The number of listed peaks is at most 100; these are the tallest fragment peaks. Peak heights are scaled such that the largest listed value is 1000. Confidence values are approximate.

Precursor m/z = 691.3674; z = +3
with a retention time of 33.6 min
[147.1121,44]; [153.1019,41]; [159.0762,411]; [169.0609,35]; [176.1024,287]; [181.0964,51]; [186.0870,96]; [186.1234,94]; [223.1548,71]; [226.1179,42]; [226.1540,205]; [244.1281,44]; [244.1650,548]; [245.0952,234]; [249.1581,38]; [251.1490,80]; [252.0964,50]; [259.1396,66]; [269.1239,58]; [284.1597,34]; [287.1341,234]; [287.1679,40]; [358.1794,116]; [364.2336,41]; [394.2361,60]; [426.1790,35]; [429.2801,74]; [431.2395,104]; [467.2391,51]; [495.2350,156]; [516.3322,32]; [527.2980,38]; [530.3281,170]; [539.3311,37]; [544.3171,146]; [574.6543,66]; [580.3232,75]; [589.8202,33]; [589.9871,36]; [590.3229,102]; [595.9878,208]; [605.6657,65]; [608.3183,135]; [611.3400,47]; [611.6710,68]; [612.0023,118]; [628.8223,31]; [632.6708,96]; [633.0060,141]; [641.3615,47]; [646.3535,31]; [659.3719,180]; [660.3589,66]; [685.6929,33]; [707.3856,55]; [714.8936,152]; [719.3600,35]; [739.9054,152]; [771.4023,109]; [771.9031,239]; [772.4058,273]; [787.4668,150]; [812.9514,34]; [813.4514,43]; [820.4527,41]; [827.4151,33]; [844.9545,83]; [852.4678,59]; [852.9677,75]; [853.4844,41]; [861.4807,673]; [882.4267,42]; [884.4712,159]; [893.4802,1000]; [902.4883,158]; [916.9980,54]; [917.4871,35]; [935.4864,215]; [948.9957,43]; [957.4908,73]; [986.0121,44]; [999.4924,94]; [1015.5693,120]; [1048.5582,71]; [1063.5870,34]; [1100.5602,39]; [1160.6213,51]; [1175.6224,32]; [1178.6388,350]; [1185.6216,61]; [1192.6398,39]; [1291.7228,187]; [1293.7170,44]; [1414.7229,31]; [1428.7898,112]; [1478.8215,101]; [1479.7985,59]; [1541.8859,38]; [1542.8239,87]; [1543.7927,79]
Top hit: TGQPM(ox)IHIYLDKETGKPK
Match confidence: 99%
Elemental formula: C92H150N24O28S
Calculated monoisotopic mass: 2071.0772 Da
Error: +1.5 ppm
Explained intensity: 62%
Cleavages seen: 15 of 17
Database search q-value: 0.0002
Source protein: RNA-binding protein EWS (EWSR1, Q01844)
Measured neutral mass: 2071.080 Da
Order not fixed by the main ion series: M5-I6, G15-K16
Ion assignments: y1 = 147.11; b2 = 159.08; internal GQ = 186.09; internal GK = 186.12; internal IH-CO = 223.15; internal QP = 226.12; y2-H2O = 226.15; internal DK = 244.13; y2 = 244.17; internal PM(ox) = 245.10; internal IH = 251.15; a3 = 259.14; b3-H2O = 269.12; b3 = 287.13; internal TGK = 287.17; internal PM(ox)I = 358.18; internal IHI = 364.23; y7++ = 394.24; y4 = 429.28; internal PM(ox)IH = 495.24; internal IHIY = 527.30; y5 = 530.33; y10++ = 589.82; y15+++ = 595.99; internal PM(ox)IHI = 608.32; y6-H2O = 641.36; y6 = 659.37; precursor-NH3+++ = 685.69; y12++ = 714.89; y7 = 787.47; y14-CH4SO++ = 812.95; y14-CH4SO++ iso1 = 813.45; y14++ = 844.95; y15-CH4SO++ = 861.48; y8-H2O = 884.47; y15++ = 893.48; y8 = 902.49; y16-NH3++ = 949.00; y17++ = 986.01; y9 = 1015.57; y10-H2O = 1160.62; y10 = 1178.64; y11 = 1291.72; y12 = 1428.79

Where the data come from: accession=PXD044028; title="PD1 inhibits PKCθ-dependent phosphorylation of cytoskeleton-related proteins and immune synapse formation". The biological source of the sample is Homo sapiens. The study asks which intracellular pathways PD1 engagement targets in primary human T cells, using phosphoproteomics and PKCθ co-immunoprecipitation. These runs are PKCθ immunoprecipitates from CD4 T cells triggered with TCR-stimulatory beads carrying PDL1 (PD1 triggering) or a control protein (TACI). The sample: material: primary CD4 T cells; extract: anti-PKCθ immunoprecipitation. Digested with trypsin.